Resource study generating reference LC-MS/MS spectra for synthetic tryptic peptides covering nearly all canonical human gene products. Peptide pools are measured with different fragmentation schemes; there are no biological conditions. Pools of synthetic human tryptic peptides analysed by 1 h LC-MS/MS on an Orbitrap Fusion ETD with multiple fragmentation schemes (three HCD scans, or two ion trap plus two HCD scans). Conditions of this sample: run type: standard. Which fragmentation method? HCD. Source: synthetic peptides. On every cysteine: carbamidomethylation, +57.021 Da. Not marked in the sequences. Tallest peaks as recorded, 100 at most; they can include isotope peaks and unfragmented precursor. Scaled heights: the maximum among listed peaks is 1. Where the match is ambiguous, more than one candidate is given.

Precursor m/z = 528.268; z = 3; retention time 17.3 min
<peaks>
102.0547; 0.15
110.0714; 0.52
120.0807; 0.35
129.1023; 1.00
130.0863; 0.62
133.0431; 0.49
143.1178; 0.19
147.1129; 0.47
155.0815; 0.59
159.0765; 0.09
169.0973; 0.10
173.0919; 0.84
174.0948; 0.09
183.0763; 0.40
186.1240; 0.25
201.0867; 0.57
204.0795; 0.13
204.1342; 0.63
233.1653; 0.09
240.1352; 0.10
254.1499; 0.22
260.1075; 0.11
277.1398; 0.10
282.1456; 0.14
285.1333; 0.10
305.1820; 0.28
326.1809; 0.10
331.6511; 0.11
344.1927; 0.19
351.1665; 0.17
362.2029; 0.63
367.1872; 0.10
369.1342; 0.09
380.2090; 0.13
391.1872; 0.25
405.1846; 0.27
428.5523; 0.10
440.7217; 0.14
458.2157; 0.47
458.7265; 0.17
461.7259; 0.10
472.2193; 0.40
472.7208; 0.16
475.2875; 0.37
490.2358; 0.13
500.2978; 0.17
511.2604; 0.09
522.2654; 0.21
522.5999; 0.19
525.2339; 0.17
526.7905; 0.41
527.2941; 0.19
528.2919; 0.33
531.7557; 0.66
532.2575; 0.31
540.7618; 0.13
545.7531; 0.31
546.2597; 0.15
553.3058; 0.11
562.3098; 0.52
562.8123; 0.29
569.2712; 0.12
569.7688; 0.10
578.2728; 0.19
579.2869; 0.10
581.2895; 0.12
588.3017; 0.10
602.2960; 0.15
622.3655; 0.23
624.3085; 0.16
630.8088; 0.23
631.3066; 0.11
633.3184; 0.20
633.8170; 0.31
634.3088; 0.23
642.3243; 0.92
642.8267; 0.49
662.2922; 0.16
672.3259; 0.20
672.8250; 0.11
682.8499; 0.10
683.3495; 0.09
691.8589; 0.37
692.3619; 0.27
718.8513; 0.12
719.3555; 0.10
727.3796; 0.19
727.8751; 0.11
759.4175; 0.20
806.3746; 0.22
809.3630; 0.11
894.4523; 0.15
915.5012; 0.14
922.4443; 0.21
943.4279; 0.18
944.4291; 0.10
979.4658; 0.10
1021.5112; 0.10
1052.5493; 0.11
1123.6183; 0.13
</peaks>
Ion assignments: 102.0547: a1, 110.0714: H immonium, 120.0807: F immonium, 129.1023: y1-H2O, 130.0863: y1-NH3, 133.0431: C(cam) immonium, 147.1129: y1, 159.0765: int(GT), 173.0919: a2, 174.0948: a2 M+1, 183.0763: b2-H2O, 186.1240: y2-H2O, 201.0867: b2, 204.1342: y2, 260.1075: int(VC), 282.1456: b3-H2O, 285.1333: int(HF), 305.1820: y3, 344.1927: y4-H2O, 362.2029: y4, 369.1342: int(CAH), 380.2090: y7(2+), 428.5523: y11(3+), 472.2193: b8-H2O(2+), 472.7208: b8-H2O(2+) M+1, 475.2875: y5, 522.2654: p-H2O(3+), 522.5999: p-H2O(3+) M+1, 525.2339: int(CAHR), 545.7531: b9-H2O(2+), 546.2597: b9-H2O(2+) M+1, 553.3058: y10-H2O(2+), 562.3098: y10(2+), 562.8123: y10(2+) M+1, 602.2960: b10-H2O(2+), 630.8088: b11-H2O(2+), 631.3066: b11-H2O(2+) M+1, 633.3184: y11-H2O(2+), 633.8170: y11-NH3(2+), 642.3243: y11(2+), 642.8267: y11(2+) M+1, 682.8499: y12-H2O(2+), 683.3495: y12-H2O(2+) M+1, 691.8589: y12(2+), 692.3619: y12(2+) M+1, 718.8513: b13(2+), 719.3555: b13(2+) M+1, 727.3796: y13(2+), 727.8751: y13(2+) M+1, 759.4175: y7, 806.3746: b7-H2O, 943.4279: b8-H2O, 944.4291: b8-H2O M+1, 1123.6183: y10
Matches:
1. EAVCAHRHFLGTGK, probability 99%
Molecular formula: C68H107N23O19S
Bond coverage: 10 of 13
Order taken from the database: A5-R7, H8-F9